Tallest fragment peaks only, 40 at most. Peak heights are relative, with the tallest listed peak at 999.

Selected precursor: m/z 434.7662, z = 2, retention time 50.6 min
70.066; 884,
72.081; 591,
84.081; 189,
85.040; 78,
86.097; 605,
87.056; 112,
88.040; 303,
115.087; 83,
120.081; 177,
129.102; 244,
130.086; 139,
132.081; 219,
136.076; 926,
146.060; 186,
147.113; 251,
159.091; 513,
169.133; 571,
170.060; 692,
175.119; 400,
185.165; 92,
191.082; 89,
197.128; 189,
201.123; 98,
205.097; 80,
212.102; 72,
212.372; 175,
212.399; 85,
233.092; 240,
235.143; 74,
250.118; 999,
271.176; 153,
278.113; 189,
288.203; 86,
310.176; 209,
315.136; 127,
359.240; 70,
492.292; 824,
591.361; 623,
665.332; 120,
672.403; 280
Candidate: PVALEALR
Probability correct: 45%
Next best: none in contention
Measured neutral mass: 867.518 Da
Assignments:
70.066; 884 Imm-P,
72.081; 591 Imm-V,
84.081; 189 ?,
85.040; 78 ?,
86.097; 605 Imm-L/I,
87.056; 112 ?,
88.040; 303 ?,
115.087; 83 ?,
120.081; 177 ?,
129.102; 244 ?,
130.086; 139 ?,
132.081; 219 ?,
136.076; 926 ?,
146.060; 186 ?,
147.113; 251 ?,
159.091; 513 ?,
169.133; 571 a2,
170.060; 692 ?,
175.119; 400 y1,
185.165; 92 ?,
191.082; 89 ?,
197.128; 189 b2,
201.123; 98 ?,
205.097; 80 ?,
212.102; 72 ?,
212.372; 175 ?,
212.399; 85 ?,
233.092; 240 ?,
235.143; 74 ?,
250.118; 999 ?,
271.176; 153 y2-NH3,
278.113; 189 ?,
288.203; 86 y2,
310.176; 209 ?,
315.136; 127 ?,
359.240; 70 y3,
492.292; 824 ?,
591.361; 623 ?,
665.332; 120 ?,
672.403; 280 y6

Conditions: Species: Fructobacillus tropaeoli. The study examines how the lactic acid bacterium Fructobacillus tropaeoli CRL 2034 makes selenoproteins. Cells were grown with 0 or 5 ppm selenium, and their cell-free extracts were separated by size-exclusion chromatography with selenium detection by ICP-MS. The main selenium peak was then digested and analysed by shotgun proteomics. Conditions of this sample: strain: CRL 2034; material: cell-free extract; medium: MRSf; time: 24 h growth; extract: size-exclusion chromatography selenium peak fraction, trypsin digest. The proteins had been digested by trypsin. Spectra were acquired by HCD fragmentation; the instrument was Q Exactive HF.